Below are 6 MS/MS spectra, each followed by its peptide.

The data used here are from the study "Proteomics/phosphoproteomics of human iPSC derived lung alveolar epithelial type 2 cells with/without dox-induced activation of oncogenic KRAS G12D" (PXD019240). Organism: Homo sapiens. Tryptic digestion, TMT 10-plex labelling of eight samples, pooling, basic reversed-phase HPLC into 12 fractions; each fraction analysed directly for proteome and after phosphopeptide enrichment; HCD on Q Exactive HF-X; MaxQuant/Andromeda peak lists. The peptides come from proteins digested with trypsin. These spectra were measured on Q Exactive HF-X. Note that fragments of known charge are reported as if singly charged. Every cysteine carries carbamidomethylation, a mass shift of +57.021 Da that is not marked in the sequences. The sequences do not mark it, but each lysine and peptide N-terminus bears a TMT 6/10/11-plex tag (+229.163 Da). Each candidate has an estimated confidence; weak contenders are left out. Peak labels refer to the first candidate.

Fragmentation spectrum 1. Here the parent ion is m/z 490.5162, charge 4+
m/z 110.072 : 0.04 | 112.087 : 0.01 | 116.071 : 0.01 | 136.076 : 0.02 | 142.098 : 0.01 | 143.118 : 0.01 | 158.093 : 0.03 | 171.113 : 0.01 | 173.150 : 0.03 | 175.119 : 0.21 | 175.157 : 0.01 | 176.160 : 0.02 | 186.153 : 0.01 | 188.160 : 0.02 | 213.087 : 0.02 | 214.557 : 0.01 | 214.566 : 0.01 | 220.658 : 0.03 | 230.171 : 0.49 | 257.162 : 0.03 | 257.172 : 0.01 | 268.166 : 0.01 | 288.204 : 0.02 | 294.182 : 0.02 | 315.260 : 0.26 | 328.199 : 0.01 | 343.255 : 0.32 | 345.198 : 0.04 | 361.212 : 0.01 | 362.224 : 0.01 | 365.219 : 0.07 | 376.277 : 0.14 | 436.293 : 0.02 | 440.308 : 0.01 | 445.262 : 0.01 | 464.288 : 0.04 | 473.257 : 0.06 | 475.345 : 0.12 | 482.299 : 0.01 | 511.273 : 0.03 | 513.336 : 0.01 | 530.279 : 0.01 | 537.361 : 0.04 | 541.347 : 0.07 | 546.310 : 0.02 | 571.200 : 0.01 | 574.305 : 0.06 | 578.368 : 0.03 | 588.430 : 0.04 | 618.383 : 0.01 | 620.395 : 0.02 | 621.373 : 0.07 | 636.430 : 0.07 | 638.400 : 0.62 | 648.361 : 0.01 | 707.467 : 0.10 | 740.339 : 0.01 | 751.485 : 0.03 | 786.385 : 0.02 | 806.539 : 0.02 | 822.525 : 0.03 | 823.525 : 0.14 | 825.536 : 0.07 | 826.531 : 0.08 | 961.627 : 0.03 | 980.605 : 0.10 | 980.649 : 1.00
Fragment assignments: [(230.171, "cleaved tag"), (345.198, "b(1)"), (376.277, "y(1)"), (445.262, "a(2)"), (473.257, "b(2)"), (475.345, "y(2)"), (546.310, "a(3)"), (574.305, "b(3)"), (588.430, "y(3)"), (786.385, "b(5)")]
Leading candidate: DQTPDENDQVIVK
P(correct): 0.90
Bond coverage: 7 of 12
Residues the ladder does not order: P4-D5, E6-V10

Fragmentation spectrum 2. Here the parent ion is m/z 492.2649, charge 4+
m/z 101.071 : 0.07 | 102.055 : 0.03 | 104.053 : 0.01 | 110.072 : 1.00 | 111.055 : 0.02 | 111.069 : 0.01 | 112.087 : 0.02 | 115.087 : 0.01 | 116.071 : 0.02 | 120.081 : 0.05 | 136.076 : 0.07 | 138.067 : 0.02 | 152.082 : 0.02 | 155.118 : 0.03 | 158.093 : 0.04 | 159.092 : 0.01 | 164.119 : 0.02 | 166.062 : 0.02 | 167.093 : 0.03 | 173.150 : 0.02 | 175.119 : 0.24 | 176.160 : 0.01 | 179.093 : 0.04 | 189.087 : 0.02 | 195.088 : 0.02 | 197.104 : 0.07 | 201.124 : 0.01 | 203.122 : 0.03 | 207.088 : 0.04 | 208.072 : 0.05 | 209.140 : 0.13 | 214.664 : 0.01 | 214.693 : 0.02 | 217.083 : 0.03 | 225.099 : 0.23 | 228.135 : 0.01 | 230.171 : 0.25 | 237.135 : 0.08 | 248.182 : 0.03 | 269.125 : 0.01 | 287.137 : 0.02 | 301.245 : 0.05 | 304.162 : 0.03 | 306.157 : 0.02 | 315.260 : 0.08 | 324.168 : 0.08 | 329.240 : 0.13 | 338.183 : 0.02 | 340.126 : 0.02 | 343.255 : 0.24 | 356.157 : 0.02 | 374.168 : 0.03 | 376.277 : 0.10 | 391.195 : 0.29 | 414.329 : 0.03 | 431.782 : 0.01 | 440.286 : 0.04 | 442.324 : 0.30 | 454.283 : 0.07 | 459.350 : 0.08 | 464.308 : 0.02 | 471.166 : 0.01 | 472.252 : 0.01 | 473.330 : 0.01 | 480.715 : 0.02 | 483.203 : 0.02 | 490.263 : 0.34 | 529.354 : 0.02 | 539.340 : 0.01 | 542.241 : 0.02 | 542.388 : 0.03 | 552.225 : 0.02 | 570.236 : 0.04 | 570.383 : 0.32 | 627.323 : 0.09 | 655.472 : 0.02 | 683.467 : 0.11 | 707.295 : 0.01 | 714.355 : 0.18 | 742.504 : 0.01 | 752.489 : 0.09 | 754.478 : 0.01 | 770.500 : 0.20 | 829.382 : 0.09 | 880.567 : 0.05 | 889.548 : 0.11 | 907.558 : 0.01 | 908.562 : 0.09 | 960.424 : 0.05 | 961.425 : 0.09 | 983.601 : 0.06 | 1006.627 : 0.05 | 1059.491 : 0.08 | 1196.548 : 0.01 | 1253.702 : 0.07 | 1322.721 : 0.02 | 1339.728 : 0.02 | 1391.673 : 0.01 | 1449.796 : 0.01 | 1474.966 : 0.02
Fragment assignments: [(101.071, "Q immonium"), (102.055, "E immonium"), (104.053, "M immonium"), (110.072, "H immonium"), (112.087, "R-17 immonium"), (158.093, "y(1)-17"), (175.119, "y(1)"), (189.087, "internal SE-28"), (197.104, "internal SH-28"), (201.124, "internal LS"), (207.088, "internal SH-18"), (209.140, "internal HV-28"), (217.083, "internal SE"), (225.099, "internal SH"), (228.135, "internal VQ"), (230.171, "cleaved tag"), (237.135, "internal HV"), (287.137, "y(2)-17"), (304.162, "y(2)"), (306.157, "internal SHV-18"), (315.260, "a(1)"), (324.168, "internal SHV"), (338.183, "internal LSH"), (340.126, "internal DSH"), (343.255, "b(1)"), (374.168, "y(3)-17"), (391.195, "y(3)"), (414.329, "a(2)"), (442.324, "b(2)"), (454.283, "b(6)^2+"), (471.166, "internal MDSH"), (472.252, "y(4)-18"), (480.715, "y(8)^2+"), (483.203, "internal HVMD"), (490.263, "y(4)"), (542.388, "a(3)"), (570.383, "b(3)"), (627.323, "y(5)"), (655.472, "a(4)"), (683.467, "b(4)"), (714.355, "y(6)"), (742.504, "a(5)"), (752.489, "b(5)-18"), (770.500, "b(5)"), (829.382, "y(7)"), (889.548, "b(6)-18"), (907.558, "b(6)"), (960.424, "y(8)"), (1006.627, "b(7)"), (1059.491, "y(9)"), (1196.548, "y(10)"), (1339.728, "b(10)")]
Leading candidate: IVQLSHVMDSHVSER
P(correct): 0.99
Bond coverage: 14 of 14
Residues the ladder does not order: none

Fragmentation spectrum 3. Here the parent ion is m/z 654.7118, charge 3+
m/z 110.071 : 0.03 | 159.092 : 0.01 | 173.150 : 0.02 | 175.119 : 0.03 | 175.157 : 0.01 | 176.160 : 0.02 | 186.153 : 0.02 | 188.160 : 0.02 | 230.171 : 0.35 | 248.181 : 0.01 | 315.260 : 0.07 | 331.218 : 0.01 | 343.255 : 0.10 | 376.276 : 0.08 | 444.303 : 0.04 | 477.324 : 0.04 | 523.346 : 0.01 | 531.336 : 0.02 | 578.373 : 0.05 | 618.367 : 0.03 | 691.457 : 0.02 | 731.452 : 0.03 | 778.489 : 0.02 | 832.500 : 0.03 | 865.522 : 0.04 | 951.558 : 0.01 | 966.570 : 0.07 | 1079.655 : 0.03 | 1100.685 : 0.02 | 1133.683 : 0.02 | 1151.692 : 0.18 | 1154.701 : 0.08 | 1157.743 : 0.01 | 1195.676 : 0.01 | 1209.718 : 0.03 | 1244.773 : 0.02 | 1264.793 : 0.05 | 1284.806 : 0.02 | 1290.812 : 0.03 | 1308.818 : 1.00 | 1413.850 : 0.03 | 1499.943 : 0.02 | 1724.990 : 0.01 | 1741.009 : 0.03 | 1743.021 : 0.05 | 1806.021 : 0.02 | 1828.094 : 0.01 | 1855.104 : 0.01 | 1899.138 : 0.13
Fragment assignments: [(175.119, "y(1)"), (230.171, "cleaved tag"), (331.218, "b(1)"), (1100.685, "b(6)"), (1284.806, "b(8)"), (1413.850, "b(9)")]
Leading candidate: TQAVNKLAEIM[Oxidation]NR
P(correct): 0.90
Bond coverage: 5 of 12
Residues the ladder does not order: Q2-K6, L7-A8, I10-N12

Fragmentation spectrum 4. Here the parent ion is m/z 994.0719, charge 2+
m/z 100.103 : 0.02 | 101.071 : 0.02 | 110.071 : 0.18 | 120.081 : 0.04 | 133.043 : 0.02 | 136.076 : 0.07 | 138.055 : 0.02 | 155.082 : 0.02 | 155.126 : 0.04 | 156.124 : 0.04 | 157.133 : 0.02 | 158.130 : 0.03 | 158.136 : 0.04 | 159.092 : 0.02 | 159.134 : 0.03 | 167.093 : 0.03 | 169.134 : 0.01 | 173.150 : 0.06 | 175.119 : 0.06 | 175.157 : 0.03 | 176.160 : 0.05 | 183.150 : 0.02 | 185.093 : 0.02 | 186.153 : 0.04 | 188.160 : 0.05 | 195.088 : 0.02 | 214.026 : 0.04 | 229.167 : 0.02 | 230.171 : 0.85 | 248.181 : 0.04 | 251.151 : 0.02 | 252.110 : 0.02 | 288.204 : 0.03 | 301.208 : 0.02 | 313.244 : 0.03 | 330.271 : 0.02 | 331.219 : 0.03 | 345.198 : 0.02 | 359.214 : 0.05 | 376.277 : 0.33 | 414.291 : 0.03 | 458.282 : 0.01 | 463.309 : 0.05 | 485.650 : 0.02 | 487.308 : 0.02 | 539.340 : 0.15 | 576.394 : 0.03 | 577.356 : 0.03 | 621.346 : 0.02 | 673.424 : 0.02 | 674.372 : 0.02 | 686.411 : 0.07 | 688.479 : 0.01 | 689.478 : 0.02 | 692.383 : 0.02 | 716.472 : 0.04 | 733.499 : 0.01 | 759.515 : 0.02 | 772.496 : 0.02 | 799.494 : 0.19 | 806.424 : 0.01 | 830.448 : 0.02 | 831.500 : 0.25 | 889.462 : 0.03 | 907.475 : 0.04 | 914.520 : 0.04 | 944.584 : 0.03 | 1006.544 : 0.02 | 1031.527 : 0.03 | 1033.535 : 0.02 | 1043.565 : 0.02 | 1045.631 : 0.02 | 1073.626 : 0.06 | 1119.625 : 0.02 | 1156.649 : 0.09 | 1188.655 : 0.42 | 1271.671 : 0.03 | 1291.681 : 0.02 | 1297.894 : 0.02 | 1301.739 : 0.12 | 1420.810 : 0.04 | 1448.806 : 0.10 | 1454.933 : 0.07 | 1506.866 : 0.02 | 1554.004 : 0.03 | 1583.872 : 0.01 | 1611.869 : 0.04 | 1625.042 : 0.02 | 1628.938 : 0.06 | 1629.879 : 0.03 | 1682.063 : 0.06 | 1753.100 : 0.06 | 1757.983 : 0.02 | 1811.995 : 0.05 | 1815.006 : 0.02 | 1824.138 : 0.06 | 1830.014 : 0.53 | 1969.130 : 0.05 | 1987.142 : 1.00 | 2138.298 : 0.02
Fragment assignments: [(120.081, "F immonium"), (136.076, "Y immonium"), (230.171, "cleaved tag"), (331.219, "a(1)"), (359.214, "b(1)"), (376.277, "y(1)"), (539.340, "y(2)"), (686.411, "y(3)"), (688.479, "a(2)"), (716.472, "b(2)"), (799.494, "y(4)"), (831.500, "b(3)"), (914.520, "y(5)"), (944.584, "b(4)"), (1043.565, "y(6)"), (1045.631, "a(5)"), (1073.626, "b(5)"), (1156.649, "y(7)"), (1188.655, "b(6)"), (1271.671, "y(8)"), (1301.739, "b(7)"), (1420.810, "a(8)"), (1448.806, "b(8)"), (1583.872, "a(9)"), (1611.869, "b(9)"), (1628.938, "y(9)"), (1987.142, "precursor")]
Leading candidate: EKDLEDLFYK
P(correct): 0.99
Bond coverage: 9 of 9
Residues the ladder does not order: none

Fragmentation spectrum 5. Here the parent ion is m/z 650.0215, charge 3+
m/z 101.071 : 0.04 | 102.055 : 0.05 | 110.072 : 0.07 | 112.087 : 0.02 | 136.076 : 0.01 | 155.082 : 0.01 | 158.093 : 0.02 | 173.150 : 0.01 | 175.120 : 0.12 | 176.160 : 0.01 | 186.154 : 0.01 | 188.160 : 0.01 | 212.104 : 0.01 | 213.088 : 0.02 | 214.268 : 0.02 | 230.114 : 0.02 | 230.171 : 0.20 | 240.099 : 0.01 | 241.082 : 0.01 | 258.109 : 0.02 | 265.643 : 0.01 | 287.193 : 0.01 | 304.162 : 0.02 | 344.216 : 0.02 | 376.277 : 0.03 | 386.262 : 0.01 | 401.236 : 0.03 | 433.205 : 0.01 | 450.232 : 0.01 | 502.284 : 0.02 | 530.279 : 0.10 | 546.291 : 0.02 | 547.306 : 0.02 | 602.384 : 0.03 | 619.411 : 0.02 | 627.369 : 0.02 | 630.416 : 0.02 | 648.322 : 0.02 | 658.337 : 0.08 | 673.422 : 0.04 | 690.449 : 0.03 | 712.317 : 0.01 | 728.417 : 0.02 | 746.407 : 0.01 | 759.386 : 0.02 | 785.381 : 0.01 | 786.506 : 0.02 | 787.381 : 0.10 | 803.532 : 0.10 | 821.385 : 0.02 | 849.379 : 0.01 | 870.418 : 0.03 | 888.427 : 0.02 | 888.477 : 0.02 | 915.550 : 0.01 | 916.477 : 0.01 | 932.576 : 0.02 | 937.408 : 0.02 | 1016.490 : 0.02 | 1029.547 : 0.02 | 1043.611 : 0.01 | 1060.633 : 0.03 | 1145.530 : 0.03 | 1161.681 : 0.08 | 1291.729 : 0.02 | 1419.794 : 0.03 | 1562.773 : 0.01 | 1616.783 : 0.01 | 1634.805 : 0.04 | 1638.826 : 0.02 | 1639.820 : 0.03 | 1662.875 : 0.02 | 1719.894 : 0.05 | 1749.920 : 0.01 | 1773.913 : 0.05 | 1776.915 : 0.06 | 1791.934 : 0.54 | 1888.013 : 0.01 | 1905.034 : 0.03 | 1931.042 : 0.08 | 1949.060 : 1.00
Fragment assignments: [(101.071, "Q immonium"), (102.055, "E immonium"), (112.087, "R-17 immonium"), (158.093, "y(1)-17"), (175.120, "y(1)"), (230.171, "cleaved tag"), (287.193, "b(1)"), (344.216, "b(2)"), (401.236, "b(3)"), (502.284, "a(4)"), (530.279, "b(4)"), (602.384, "y(3)-17"), (619.411, "y(3)"), (658.337, "b(5)"), (673.422, "y(4)-17"), (690.449, "y(4)"), (759.386, "a(6)"), (786.506, "y(5)-17"), (787.381, "b(6)"), (803.532, "y(5)"), (870.418, "b(7)-18"), (888.427, "b(7)"), (915.550, "y(6)-17"), (932.576, "y(6)"), (1016.490, "b(8)"), (1043.611, "y(7)-17"), (1060.633, "y(7)"), (1145.530, "b(9)"), (1161.681, "y(8)")]
Leading candidate: GGGEQETQELASKR
P(correct): 0.99
Bond coverage: 12 of 13
Residues the ladder does not order: S12-K13

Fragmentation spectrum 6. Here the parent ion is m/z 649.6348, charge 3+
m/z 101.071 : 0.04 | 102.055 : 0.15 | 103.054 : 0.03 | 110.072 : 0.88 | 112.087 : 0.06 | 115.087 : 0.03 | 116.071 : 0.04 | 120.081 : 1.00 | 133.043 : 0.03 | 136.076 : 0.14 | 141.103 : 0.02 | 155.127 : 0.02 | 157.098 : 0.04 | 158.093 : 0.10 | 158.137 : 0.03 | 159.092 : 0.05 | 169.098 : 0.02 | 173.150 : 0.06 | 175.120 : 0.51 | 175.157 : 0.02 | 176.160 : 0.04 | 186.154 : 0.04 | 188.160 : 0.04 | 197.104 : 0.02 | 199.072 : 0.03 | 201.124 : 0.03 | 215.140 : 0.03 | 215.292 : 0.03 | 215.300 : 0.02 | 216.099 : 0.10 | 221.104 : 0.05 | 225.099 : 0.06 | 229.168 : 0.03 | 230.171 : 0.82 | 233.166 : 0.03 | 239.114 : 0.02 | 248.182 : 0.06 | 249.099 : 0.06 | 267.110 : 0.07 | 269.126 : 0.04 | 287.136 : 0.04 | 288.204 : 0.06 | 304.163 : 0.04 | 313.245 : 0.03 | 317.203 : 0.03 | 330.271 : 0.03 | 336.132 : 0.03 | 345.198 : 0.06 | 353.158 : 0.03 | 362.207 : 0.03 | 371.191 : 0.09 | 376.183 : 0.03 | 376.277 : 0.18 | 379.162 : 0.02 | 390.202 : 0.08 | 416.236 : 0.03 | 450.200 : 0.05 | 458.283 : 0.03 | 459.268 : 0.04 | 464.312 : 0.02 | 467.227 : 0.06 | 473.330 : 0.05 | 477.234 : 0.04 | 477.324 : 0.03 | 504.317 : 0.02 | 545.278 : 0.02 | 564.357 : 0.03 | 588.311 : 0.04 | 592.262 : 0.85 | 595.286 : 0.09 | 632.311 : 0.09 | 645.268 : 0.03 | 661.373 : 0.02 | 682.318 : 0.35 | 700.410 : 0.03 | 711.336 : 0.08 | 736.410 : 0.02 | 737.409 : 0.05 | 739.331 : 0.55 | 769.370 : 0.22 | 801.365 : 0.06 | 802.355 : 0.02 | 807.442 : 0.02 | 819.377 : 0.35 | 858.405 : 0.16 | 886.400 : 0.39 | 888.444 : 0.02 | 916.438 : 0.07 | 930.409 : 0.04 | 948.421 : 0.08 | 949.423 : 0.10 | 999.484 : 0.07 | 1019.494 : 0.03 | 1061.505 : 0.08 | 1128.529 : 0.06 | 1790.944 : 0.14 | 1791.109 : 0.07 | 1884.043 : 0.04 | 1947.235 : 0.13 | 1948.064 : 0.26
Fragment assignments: [(101.071, "Q immonium"), (102.055, "E immonium"), (110.072, "H immonium"), (112.087, "R-17 immonium"), (120.081, "F immonium"), (133.043, "C(cam) immonium"), (136.076, "Y immonium"), (158.093, "y(1)-17"), (175.120, "y(1)"), (197.104, "internal HS-28"), (216.099, "internal SQ"), (225.099, "internal HS"), (230.171, "cleaved tag"), (239.114, "internal EH-28"), (249.099, "internal EH-18"), (267.110, "internal EH"), (287.136, "y(2)-17"), (304.163, "y(2)"), (353.158, "internal HSQ"), (362.207, "a(1)"), (379.162, "internal SQY"), (390.202, "b(1)"), (450.200, "y(3)-17"), (467.227, "y(3)"), (477.234, "b(2)"), (592.262, "b(3)"), (595.286, "y(4)"), (682.318, "y(5)"), (711.336, "a(4)"), (739.331, "b(4)"), (801.365, "y(6)-18"), (802.355, "y(6)-17"), (819.377, "y(6)"), (858.405, "a(5)"), (886.400, "b(5)"), (930.409, "y(7)-18"), (948.421, "y(7)"), (999.484, "b(6)"), (1061.505, "y(8)"), (1128.529, "b(7)")]
Leading candidate: CSDFFIEHSQYER
P(correct): 0.99
Bond coverage: 12 of 12
Residues the ladder does not order: none